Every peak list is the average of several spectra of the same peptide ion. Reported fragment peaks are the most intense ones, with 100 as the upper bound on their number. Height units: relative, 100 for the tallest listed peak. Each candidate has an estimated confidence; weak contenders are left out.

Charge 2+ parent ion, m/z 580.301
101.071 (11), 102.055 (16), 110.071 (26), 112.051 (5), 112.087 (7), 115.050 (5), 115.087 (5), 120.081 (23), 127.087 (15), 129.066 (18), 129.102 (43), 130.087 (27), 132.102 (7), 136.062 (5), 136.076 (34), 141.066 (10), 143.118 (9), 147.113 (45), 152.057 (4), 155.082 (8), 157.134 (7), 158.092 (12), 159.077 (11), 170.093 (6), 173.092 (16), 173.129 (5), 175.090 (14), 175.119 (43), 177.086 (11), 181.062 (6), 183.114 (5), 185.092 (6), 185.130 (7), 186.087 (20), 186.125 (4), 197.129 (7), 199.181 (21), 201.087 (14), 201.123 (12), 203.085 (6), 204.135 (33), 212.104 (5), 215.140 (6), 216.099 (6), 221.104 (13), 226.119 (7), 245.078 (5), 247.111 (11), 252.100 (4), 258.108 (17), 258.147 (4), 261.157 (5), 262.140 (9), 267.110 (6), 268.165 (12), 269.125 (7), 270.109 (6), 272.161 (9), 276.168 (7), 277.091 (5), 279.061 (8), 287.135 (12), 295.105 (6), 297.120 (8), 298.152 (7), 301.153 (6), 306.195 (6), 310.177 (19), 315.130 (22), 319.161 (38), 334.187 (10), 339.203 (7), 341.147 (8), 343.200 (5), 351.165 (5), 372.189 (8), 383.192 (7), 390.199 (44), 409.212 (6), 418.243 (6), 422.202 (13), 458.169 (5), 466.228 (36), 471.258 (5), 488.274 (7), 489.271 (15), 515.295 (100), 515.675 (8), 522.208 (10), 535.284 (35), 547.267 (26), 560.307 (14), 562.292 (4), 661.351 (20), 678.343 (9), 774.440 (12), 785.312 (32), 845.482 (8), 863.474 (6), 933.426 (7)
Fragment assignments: 147.11 is y(1); 390.20 is y(4); 129.10 is y(1)-H2O; 319.16 is y(3); 204.14 is y(2); 130.09 is y(1)-NH3; 315.13 is b(4); 186.09 is b(3); 661.35 is y(7); 129.07 is b(2); 258.11 is internal GEA; 102.06 is Imm-E; 489.27 is y(5); 560.31 is y(6); 158.09 is a(3); 287.14 is a(4); 774.44 is y(8); 101.07 is a(2); 272.16 is internal TAV; 372.19 is y(4)-H2O; 297.12 is b(4)-H2O; 845.48 is y(9); 301.15 is y(3)-H2O; 343.20 is internal TAVA; 186.13 is y(2)-H2O
Best candidate: AGGEALTAVAN[Deamidated]GK 0.99
Modifications: deamidation on N11 | Monoisotopic mass: 1158.5881 Da | Explained intensity: 35% | Protein match: Flagellin (fliC, P04949) | Location: 394-406 | Residues whose order the peaks leave open: A1-G2

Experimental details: The sample comes from Escherichia coli. Spectra were acquired by HCD fragmentation.